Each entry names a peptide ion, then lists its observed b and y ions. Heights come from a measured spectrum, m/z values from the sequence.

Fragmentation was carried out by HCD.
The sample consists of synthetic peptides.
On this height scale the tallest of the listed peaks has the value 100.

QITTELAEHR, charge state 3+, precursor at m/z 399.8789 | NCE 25
[512.258,100] "y4"
[512.259,100] "b9++"
[478.743,68] "y8++"
[441.220,51] "y3"
[428.220,48] "y7++"
[625.342,45] "y5"
[312.178,43] "y2"
[313.174,29] "y5++"
[754.384,28] "y6"
[256.632,19] "y4++"
[377.696,17] "y6++"
[175.119,17] "y1"
[573.288,7] "b5"
[242.150,7] "b2"
[156.593,6] "y2++"
[855.432,6] "y7"
[535.285,3] "y9++"
[221.114,3] "y3++"
[686.372,2] "b6"
[343.198,2] "b3"
[444.245,1] "b4"
[956.480,1] "y8"

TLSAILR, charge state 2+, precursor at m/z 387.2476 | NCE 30
[559.356,100] "y5"
[215.139,11] "b2"
[175.119,10] "y1"
[472.324,9] "y4"
[401.287,6] "y3"
[672.440,4] "y6"
[288.203,4] "y2"
[302.171,1] "b3"

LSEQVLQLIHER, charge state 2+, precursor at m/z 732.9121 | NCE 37
[908.531,100] "y7"
[795.447,54] "y6"
[1007.600,43] "y8"
[441.220,38] "y3"
[667.389,37] "y5"
[554.305,30] "y4"
[175.119,23] "y1"
[1135.658,18] "y9"
[458.225,14] "b4"
[304.162,14] "y2"
[201.123,14] "b2"
[557.293,9] "b5"
[1264.701,8] "y10"
[330.166,6] "b3"
[1351.733,6] "y11"
[454.769,3] "y7++"
[798.436,3] "b7"
[670.377,2] "b6"
[398.227,1] "y6++"

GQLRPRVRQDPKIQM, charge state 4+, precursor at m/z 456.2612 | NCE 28
[402.899,100] "b10+++"
[558.329,17] "b14+++"
[616.349,16] "y5"
[515.643,11] "b13+++"
[603.844,11] "b10++"
[150.058,10] "y1"
[477.948,9] "b12+++"
[435.250,6] "b11+++"
[716.418,2] "b12++"
[424.240,2] "y10+++"
[278.117,1] "y2"
[652.371,1] "b11++"
[186.087,1] "b2"
[321.870,1] "b8+++"
[519.296,1] "y4"
[546.319,1] "y13+++"
[364.556,1] "b9+++"

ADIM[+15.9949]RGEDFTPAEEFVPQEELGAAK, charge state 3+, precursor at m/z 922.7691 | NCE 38
[942.489,100] "y9"
[1152.499,38] "b10"
[346.208,31] "y4"
[459.293,28] "y5"
[904.383,26] "b8"
[717.378,22] "y7"
[471.748,22] "y9++"
[588.335,14] "y6"
[218.150,13] "y2"
[147.113,13] "y1"
[1051.451,13] "b9"
[1154.507,11] "b20++"
[845.436,9] "y8"
[1041.557,9] "y10"
[789.356,6] "b7"
[625.280,6] "b11++"
[603.292,6] "b5"
[289.187,6] "y3"
[1188.626,5] "y11"
[576.753,5] "b10++"
[300.155,5] "b3"
[452.695,5] "b8++"
[660.798,4] "b12++"
[187.071,3] "b2"
[1578.674,3] "b14"
[1320.589,3] "b12"
[858.428,3] "y16++"

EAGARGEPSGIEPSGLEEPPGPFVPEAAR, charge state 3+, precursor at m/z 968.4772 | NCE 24
[569.306,100] "y11++"
[1137.605,34] "y11"
[1154.544,24] "b12"
[1766.819,19] "b18"
[543.289,14] "y5"
[1040.552,12] "y10"
[875.444,10] "y17++"
[883.913,9] "b18++"
[754.871,6] "b16++"
[1025.501,6] "b11"
[819.392,6] "b17++"
[671.311,5] "b7"
[1181.072,5] "b24++"
[1395.650,5] "b15"
[1395.690,5] "y13"
[1266.648,4] "y12"
[932.440,4] "b19++"
[520.780,4] "y10++"
[886.478,4] "y8"
[1181.582,2] "y23++"
[1637.777,2] "b17"
[1338.628,2] "b14"
[939.965,2] "y18++"
[1749.881,2] "y17"
[175.119,2] "y1"
[855.396,2] "b9"

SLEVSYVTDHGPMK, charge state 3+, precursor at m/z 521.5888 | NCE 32
[201.123,100] "b2"
[785.361,68] "y7"
[569.286,42] "y5"
[884.429,36] "y8"
[684.313,29] "y6"
[432.228,29] "y4"
[567.766,26] "y10++"
[1134.525,24] "y10"
[330.166,21] "b3"
[442.718,13] "y8++"
[524.250,12] "y9++"
[1047.493,11] "y9"
[375.206,10] "y3"
[393.184,9] "y7++"
[617.300,9] "y11++"
[147.113,8] "y1"
[681.822,8] "y12++"
[429.234,2] "b4"
[342.660,2] "y6++"
[285.147,2] "y5++"
[278.153,2] "y2"
[516.266,1] "b5"
[679.330,1] "b6"
[643.307,1] "b12++"
[1233.593,1] "y11"

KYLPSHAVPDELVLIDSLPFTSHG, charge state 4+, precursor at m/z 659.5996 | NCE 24
[645.299,100] "y6"
[725.390,63] "b13++"
[675.856,51] "b12++"
[726.393,45] "b6"
[781.932,40] "b14++"
[323.153,34] "y6++"
[960.442,25] "y9"
[896.499,21] "b8"
[619.314,11] "b11++"
[483.929,11] "b13+++"
[1073.526,9] "y10"
[548.246,8] "y5"
[401.178,7] "y4"
[838.475,7] "b15++"
[521.624,7] "b14+++"
[589.334,7] "b5"
[559.319,6] "b15+++"
[845.415,6] "y8"
[758.383,5] "y7"
[939.504,5] "b17++"
[213.098,4] "y2"
[448.753,4] "b8++"
[895.988,4] "b16++"
[643.343,4] "y12++"
[300.130,4] "y3"
[379.695,3] "y7++"

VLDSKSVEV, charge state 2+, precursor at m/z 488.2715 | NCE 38
[118.086,100] "y1"
[213.160,69] "b2"
[763.383,45] "y7"
[630.346,40] "b6"
[561.324,31] "y5"
[648.356,30] "y6"
[876.467,18] "y8"
[247.129,16] "y2"

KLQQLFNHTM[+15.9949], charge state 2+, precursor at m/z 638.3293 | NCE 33
[267.101,100] "y2"
[404.160,58] "y3"
[505.283,53] "b8++"
[665.271,46] "y5"
[555.806,44] "b9++"
[518.203,43] "y4"
[166.053,40] "y1"
[242.186,37] "b2"
[778.355,32] "y6"
[872.499,32] "b7"
[370.245,31] "b3"
[1009.558,20] "b8"
[1147.556,18] "y9"
[1034.472,18] "y8"
[611.388,17] "b5"
[906.414,17] "y7"
[758.456,12] "b6"
[498.303,7] "b4"
[517.740,4] "y8++"
[389.681,3] "y6++"
[1110.605,3] "b9"
[333.139,1] "y5++"
[453.711,1] "y7++"

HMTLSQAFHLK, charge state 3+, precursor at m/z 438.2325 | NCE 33
[370.154,100] "b3"
[269.107,97] "b2"
[615.361,74] "y5"
[483.238,56] "b4"
[397.256,46] "y3"
[544.324,41] "y4"
[147.113,29] "y1"
[570.270,26] "b5"
[260.197,24] "y2"
[830.452,17] "y7"
[743.420,13] "y6"
[285.639,12] "b5++"
[698.329,11] "b6"
[272.666,9] "y4++"
[308.184,6] "y5++"
[769.366,5] "b7"

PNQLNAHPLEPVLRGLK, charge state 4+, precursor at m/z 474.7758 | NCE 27
[561.356,100] "y10++"
[374.573,39] "y10+++"
[391.766,35] "y7++"
[557.786,27] "b10++"
[388.196,25] "b7++"
[782.525,24] "y7"
[583.997,24] "b16+++"
[778.967,22] "y14++"
[600.348,21] "y16+++"
[212.103,19] "b2"
[519.647,17] "y14+++"
[638.326,16] "b6"
[722.425,16] "y13++"
[481.953,12] "y13+++"
[586.404,11] "y5"
[775.385,10] "b7"
[147.113,10] "y1"
[493.264,7] "b9++"
[911.567,7] "y8"
[420.259,7] "y11+++"
[512.829,5] "y9++"
[606.312,4] "b11++"
[453.246,4] "b4"
[340.162,4] "b3"
[1121.704,4] "y10"
[456.287,4] "y8++"
[685.472,3] "y6"
[567.289,3] "b5"
[443.938,3] "y12+++"
[665.404,3] "y12++"
[473.319,3] "y4"
[527.295,2] "b14+++"
[317.218,2] "y3"
[1024.651,2] "y9"
[436.722,2] "b8++"

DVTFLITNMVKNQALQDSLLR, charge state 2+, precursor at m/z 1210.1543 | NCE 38
[488.319,100] "y4"
[316.150,79] "b3"
[1285.722,48] "y11"
[463.219,44] "b4"
[1157.627,44] "y10"
[1730.922,40] "y15"
[215.103,36] "b2"
[576.303,32] "b5"
[1384.791,28] "y12"
[915.526,24] "y8"
[175.119,22] "y1"
[1515.831,22] "y13"
[1629.874,21] "y14"
[603.346,17] "y5"
[731.405,15] "y6"
[1844.006,15] "y16"
[844.489,15] "y7"
[1043.584,13] "y9"
[689.387,9] "b6"
[288.203,6] "y2"
[643.365,6] "y11++"

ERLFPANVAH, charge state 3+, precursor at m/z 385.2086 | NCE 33
[156.077,100] "y1"
[546.303,88] "b4"
[227.114,36] "y2"
[286.151,33] "b2"
[399.235,30] "b3"
[440.225,14] "y4"
[511.262,11] "y5"
[326.182,8] "y3"
[608.315,6] "y6"
[304.661,5] "y6++"
[322.182,2] "b5++"
[714.393,2] "b6"